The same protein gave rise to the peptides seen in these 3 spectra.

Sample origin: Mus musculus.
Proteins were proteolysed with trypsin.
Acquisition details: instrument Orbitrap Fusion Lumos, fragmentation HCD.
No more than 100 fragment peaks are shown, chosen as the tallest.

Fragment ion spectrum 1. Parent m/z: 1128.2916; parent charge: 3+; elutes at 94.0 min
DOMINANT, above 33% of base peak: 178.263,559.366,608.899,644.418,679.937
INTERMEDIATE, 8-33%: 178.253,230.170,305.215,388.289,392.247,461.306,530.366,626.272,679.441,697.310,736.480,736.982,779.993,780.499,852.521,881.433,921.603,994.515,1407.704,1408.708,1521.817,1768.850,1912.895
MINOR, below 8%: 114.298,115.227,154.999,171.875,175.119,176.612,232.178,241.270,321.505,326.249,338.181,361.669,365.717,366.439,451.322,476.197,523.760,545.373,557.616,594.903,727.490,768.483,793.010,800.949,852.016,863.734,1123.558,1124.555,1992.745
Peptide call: [TMTpro]-SPK[TMTpro]PVVAAISGSC[Carbamidomethyl]LGGGLELAIAC[Carbamidomethyl]QYR
Estimated probability: 0.99
Peak annotations: y1 175.119, tag ion 305.215, y2 338.181, b1 392.247, b3(2+) 461.306, internal-PK[TMTpro] 530.366, b5(2+) 559.366, b6(2+) 608.899, y4 626.272, b7(2+) 644.418, b8(2+) 679.937, y5 697.310, b9(2+) 736.480, b9(2+) iso1 736.982, b10(2+) 779.993, b10(2+) iso1 780.499, b12(2+) 852.016, b12(2+) iso1 852.521, y7 881.433, b3 921.603, y8 994.515, y9 1123.558, y9 iso1 1124.555, y13 1407.704, y13 iso1 1408.708

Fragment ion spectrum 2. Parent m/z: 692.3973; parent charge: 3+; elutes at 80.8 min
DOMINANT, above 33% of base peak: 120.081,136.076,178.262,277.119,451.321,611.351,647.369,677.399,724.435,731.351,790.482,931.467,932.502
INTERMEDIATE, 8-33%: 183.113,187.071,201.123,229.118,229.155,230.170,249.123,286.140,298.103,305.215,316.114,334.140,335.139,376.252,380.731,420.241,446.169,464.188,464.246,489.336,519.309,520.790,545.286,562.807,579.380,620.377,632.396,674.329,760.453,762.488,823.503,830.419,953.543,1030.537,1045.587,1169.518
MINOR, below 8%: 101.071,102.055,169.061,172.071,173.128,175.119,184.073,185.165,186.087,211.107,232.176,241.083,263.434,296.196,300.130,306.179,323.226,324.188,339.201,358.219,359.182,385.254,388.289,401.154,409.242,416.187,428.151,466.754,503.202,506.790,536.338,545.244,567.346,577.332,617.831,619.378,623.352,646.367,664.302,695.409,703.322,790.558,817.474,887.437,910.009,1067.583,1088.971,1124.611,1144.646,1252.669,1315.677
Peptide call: [TMTpro]-ALMGLYNGQVLC[Carbamidomethyl]K[TMTpro]
Estimated probability: 0.99
Peak annotations: imm(Q) 101.071, imm(Y) 136.076, internal-NGQ 300.130, tag ion 305.215, y2(2+) 306.179, b1 376.252, y1 451.321, b2 489.336, y2 611.351, b3 620.377, b4 677.399, y3 724.435, a5 762.488, b5 790.482, y4 823.503, b6 953.543, b7 1067.583, b8 1124.611, b9 1252.669

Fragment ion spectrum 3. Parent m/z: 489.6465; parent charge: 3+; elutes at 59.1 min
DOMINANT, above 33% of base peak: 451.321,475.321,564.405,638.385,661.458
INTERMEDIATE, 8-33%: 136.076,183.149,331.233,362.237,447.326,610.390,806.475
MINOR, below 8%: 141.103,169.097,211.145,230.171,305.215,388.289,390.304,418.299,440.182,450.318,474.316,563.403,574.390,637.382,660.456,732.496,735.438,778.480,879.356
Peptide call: [TMTpro]-GLYPAPLK[TMTpro]
Estimated probability: 0.99
Peak annotations: imm(Y) 136.076, internal-PA-CO 141.103, internal-PA 169.097, internal-PL-CO 183.149, internal-PL 211.145, tag ion 305.215, y3(2+) 331.233, b1 362.237, a2 447.326, y1 451.321, b2 475.321, y2 564.405, a3 610.390, b3 638.385, y3 661.458, y4 732.496, b4 735.438, a5 778.480, b5 806.475

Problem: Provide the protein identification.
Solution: Trifunctional enzyme subunit alpha, mitochondrial (Hadha, Q8BMS1).

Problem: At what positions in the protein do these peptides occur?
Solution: SPKPVVAAISGSCLGGGLELAIACQYR (133-159), GLYPAPLK (296-303), ALMGLYNGQVLCK (338-350).

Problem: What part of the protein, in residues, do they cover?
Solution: Residue count: 48 covered of 763 total (6%).